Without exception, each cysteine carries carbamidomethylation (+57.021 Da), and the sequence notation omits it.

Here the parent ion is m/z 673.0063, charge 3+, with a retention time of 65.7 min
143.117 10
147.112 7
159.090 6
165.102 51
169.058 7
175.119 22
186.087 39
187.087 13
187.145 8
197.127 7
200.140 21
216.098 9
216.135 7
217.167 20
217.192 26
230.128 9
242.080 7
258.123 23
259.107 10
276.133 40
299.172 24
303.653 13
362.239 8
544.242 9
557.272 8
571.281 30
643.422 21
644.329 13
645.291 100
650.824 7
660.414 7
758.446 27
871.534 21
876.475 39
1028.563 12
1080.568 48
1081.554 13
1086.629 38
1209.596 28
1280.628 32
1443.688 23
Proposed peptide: FQANIYAEGFSEANLSKK
Confidence: confident, 99%
Next best: nothing close
Molecular formula: C91H137N23O29
Calculated monoisotopic mass: 2015.9953 Da
Bonds covered: 9 of 17
Protein match: Peptidoglycan branched peptide synthesis protein MurM (murM, Q8DV07)
Position in protein: 156-173
Taxon: Streptococcus mutans
Observed mass: 2015.997 Da
Order not fixed by the main ion series: F1-Q2, A3-I5, G9-F10, S11-E12, A13-L15, S16-K17
Marked peaks: {"y1": 147.112, "b2-H2O": 258.123, "b2-NH3": 259.107, "b2": 276.133, "ANI internal": 299.172, "y3": 362.239, "b5-NH3": 557.272, "y6": 660.414, "y8": 876.475, "y10": 1080.568, "y11": 1209.596, "y12": 1280.628, "y13": 1443.688}

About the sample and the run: Sample source (organism): Streptococcus mutans serotype C. The sample: material: cytoplasmic membrane; medium: Terleckyj defined medium; genotype: srtA deletion. The proteins underwent trypsin digestion. The mass spectrometer used for acquisition was Q Exactive HF.